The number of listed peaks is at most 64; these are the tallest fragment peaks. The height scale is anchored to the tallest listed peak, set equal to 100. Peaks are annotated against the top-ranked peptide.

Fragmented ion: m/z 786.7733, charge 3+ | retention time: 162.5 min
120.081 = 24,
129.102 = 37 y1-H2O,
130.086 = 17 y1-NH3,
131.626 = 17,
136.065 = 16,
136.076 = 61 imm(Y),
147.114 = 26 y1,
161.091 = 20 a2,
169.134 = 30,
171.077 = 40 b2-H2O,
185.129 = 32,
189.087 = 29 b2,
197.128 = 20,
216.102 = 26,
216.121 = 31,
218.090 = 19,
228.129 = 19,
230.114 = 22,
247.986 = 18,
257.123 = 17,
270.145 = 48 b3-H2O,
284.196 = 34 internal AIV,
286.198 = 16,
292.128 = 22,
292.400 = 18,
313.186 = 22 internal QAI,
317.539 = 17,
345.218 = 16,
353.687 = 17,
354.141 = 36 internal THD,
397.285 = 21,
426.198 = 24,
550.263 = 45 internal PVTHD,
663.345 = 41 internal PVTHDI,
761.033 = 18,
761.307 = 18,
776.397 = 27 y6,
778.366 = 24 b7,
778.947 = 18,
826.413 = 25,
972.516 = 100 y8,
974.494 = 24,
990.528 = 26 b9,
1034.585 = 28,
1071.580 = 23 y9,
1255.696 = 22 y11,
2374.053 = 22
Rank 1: TSVYQQAIVLALVPVTHDIYK
Conf.: highly likely
Lower-ranked matches: none
Elemental formula: C110H176N26O31 | Calculated mass: 2357.2995 Da | Mass error: -0.6 ppm | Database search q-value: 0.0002 | Protein: Inosine/xanthosine triphosphatase (PMI3715, B4EY51) | Species: Proteus mirabilis | Neutral mass: 2357.298 Da | Residues whose order the peaks leave open: T1-S2, V3-A7, I8-V9, A11-L12, P14-V15, T16-Y20

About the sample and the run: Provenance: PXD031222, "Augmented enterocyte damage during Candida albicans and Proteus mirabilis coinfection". The study's record names Candida albicans and Proteus mirabilis HI4320. Sample details: strain: HI4320; medium: KBM cell culture medium; treatment: none (unconditioned medium); time: 5 h. The digest was prepared with trypsin. MS used: Q Exactive HF.